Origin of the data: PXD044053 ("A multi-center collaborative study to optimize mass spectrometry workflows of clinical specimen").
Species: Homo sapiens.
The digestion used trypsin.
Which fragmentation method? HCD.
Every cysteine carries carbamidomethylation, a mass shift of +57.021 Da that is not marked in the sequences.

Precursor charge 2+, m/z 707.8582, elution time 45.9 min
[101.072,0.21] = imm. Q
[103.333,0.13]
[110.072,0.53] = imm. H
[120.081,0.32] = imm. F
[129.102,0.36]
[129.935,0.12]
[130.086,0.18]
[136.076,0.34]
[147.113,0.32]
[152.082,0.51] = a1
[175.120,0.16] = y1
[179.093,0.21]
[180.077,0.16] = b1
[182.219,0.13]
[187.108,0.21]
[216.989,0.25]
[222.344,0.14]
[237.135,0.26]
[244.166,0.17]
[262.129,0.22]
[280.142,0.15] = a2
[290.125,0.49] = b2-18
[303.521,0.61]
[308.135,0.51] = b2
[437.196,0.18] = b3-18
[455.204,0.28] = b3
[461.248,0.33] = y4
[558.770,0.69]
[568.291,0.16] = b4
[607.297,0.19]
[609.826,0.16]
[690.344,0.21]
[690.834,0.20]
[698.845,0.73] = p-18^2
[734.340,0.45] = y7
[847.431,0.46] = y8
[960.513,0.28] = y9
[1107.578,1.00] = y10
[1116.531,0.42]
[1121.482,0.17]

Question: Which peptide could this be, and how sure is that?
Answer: [Acetyl]-HQFLLTGDTQGR
Posterior probability: 0.85

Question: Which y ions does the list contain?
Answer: y1, y4, y7, y8, y9 and y10.

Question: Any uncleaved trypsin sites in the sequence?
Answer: Missed sites: 0.